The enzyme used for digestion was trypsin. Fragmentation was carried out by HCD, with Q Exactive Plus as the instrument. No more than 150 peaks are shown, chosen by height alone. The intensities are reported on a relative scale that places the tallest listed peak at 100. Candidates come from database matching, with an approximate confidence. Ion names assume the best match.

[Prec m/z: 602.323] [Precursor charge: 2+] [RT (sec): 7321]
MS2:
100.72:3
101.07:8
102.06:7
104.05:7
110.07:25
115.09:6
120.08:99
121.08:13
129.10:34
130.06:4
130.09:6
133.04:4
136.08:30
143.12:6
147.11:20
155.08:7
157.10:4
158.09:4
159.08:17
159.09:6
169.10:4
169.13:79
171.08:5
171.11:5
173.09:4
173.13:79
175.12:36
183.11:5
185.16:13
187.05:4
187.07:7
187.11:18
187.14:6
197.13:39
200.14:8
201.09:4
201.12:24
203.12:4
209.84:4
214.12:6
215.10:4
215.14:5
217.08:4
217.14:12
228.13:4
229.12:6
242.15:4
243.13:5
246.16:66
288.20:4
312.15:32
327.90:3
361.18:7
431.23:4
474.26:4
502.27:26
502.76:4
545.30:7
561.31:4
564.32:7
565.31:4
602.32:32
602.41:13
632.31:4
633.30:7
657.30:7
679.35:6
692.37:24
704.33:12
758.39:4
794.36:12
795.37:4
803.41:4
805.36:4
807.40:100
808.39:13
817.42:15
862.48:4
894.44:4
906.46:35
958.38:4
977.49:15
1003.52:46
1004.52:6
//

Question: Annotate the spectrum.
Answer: y_1 (175.12) | y_2 (246.16) | y_3 (361.18) | y_4 (474.26) | y_5 (545.30) | y_6 (692.37) | y_7 (807.40) | y_8 (906.46) | y_9 (1003.52) | y_9²⁺ (502.27) | b_2 (201.12) | y_1-NH3 (158.09) | b_2-H2O (183.11) | a_2 (173.13) | parent²⁺ (602.32) | int. DA-CO (159.08) | int. PV-CO (169.13) | int. DA (187.07) | int. VD-CO (187.11) | int. PV (197.13) | int. VD (215.10) | int. ID (229.12) | int. PVD (312.15) | imm(F) (120.08) | imm(F) M+1 (121.08) | y_9²⁺ M+1 (502.76) | y_7 M+1 (808.39) | y_9 M+1 (1004.52)

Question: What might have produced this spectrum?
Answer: SLPVDFAIDAR (99%)